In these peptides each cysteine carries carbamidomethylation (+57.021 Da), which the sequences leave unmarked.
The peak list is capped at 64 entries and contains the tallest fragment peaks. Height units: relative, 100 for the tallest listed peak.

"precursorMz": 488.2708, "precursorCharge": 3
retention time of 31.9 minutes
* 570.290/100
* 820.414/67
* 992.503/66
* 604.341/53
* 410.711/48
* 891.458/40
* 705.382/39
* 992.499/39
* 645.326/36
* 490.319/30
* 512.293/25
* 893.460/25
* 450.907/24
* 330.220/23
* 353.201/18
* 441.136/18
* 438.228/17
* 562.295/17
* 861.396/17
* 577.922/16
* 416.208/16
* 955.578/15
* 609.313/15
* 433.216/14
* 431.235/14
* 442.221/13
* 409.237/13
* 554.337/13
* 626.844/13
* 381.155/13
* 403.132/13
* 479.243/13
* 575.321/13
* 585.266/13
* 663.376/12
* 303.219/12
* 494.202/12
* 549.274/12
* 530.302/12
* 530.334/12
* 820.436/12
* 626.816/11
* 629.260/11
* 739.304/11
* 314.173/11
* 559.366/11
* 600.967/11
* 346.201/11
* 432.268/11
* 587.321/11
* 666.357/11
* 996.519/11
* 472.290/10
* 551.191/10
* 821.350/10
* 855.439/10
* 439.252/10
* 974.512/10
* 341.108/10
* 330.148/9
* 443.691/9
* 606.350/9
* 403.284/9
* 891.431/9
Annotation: y2 303.219, y5 604.341, y6 705.382, y6^2+ 353.201, y7 820.414, y7^2+ 410.711, y8 891.458, y9 992.499, y10^2+ 570.290, y4-17 472.290, y5-17 587.321, y12-18^2+ 666.357, b5-18 554.337, internal-PLFTAD 645.326
Best hit: LPLFTADTDSVKR (99%)
PTMs: none | Precursor error: +5.3 ppm | Share of listed intensity explained: 40% | Bond coverage: 7 of 12 | Protein match: ABC transporter, periplasmic substrate-binding protein, hypothetical (BruAb1_2028, Q57AK5) | Position in protein: 239-251 | Species: Brucella abortus | Neutral mass: 1461.791 Da | Stretches of unproven order: L1-L3, D9-V11, K12-R13

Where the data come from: The analysed material came from Brucella abortus. Conditions of this sample: material: cell lysate; extract: Strep-tag affinity pull-down of MpcA (MagStrep XT beads). The digesting enzyme was trypsin. The instrument in this experiment was timsTOF Pro.